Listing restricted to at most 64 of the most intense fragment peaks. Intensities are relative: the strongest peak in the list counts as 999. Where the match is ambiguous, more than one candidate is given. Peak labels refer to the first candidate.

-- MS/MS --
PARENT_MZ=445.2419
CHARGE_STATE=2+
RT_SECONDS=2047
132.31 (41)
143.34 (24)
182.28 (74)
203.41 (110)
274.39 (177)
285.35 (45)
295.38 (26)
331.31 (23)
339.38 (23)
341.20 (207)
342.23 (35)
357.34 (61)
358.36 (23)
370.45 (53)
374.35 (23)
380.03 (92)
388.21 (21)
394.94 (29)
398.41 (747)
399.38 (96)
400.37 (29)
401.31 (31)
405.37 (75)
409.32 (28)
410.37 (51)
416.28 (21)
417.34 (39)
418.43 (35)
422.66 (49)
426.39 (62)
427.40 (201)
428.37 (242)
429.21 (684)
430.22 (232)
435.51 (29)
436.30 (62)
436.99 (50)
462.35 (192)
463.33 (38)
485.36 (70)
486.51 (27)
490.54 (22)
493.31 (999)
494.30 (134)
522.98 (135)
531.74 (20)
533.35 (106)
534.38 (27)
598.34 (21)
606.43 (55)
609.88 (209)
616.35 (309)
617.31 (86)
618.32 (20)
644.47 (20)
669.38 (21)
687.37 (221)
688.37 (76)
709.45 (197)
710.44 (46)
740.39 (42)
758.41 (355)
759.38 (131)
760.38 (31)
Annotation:
* 132.31 = y1 +L
* 203.41 = y2 +A
* 274.39 = y3 +A
* 405.37 = y4 +M
* 462.35 = y5 +G
* 533.35 = y6 +A
* 357.34 = b4
* 428.37 = b5 +A
* 485.36 = b6 +G
* 616.35 = b7 +M
* 687.37 = b8 +A
* 758.41 = b9 +A
* 339.38 = b4-H2O
* 410.37 = b5-H2O
* 598.34 = b7-H2O
* 669.38 = b8-H2O
* 740.39 = b9-H2O
* 463.33 = y5 iso1
* 486.51 = b6 iso1
* 534.38 = y6 iso1
* 617.31 = b7 iso1
* 688.37 = b8 iso1
* 759.38 = b9 iso1
Rank 1: VGSLAGMAAL
Confidence in the match: 99%
Mods: none | Monoisotopic mass: 888.4739 Da | Precursor mass error: -5.2 ppm | Matched intensity: 34% | Backbone bonds with an ion: 6 of 9 | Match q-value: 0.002 | Species: Homo sapiens | Measured neutral mass: 888.469 Da | Termini: one end was not made by the enzyme | Order taken from the database: V1-L4

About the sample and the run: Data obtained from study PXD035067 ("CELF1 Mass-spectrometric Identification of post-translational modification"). Sampled organism(s): Homo sapiens. Experimental condition: strain: MCF-10A; material: cells, GFP-CELF1 immunoprecipitate gel band; genotype: overexpression of GFP-tagged wild-type CELF1; extract: chymotrypsin digest. Digestion: chymotrypsin. Acquisition: CID on Orbitrap Fusion Lumos. Fragment tolerance: 0.5 m/z.